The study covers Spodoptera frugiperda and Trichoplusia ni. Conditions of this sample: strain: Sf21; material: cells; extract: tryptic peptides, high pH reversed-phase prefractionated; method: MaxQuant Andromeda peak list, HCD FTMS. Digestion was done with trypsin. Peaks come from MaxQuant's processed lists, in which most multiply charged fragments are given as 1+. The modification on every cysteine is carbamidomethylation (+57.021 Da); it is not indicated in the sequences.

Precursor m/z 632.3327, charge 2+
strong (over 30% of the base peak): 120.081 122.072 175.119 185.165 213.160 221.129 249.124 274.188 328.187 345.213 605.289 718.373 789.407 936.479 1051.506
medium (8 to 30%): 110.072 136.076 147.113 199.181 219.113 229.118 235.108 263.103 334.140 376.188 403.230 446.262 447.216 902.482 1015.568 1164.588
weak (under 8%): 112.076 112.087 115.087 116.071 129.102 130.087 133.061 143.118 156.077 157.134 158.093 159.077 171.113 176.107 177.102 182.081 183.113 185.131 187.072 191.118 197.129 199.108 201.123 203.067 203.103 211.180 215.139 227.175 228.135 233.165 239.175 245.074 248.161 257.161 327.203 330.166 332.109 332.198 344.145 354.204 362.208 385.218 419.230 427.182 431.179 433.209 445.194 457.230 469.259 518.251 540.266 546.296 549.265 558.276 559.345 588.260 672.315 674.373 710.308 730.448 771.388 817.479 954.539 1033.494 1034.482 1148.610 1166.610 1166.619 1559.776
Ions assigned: 112.087: R-NH3 immonium; 120.081: F immonium; 158.093: y1-NH3; 175.119: y1; 183.113: internal IS-H2O; 185.165: a2; 191.118: internal FA-CO; 201.123: internal IS; 203.067: internal SD; 213.160: b2; 219.113: internal FA; 229.118: internal LD; 235.108: internal DF-CO; 257.161: y2-NH3; 263.103: internal DF; 274.188: y2; 328.187: b3; 332.109: internal SDE; 332.198: internal FAI; 334.140: internal DFA; 344.145: internal DEV; 376.188: internal LDF; 385.218: y3-H2O; 403.230: y3; 419.230: internal FAIS; 431.179: internal SDEV; 445.194: internal ISDE; 546.296: b5; 588.260: y5-NH3; 605.289: y5; 718.373: y6; 789.407: y7; 936.479: y8; 1033.494: y9-H2O; 1034.482: y9-NH3; 1051.506: y9; 1164.588: y10
Likeliest peptide: VLDFAISDEVR (99%)
Calculated mass: 1262.6507 Da
Precursor mass error: +0.1 ppm
Explained intensity: 61%
Stretches of unproven order: S7-D8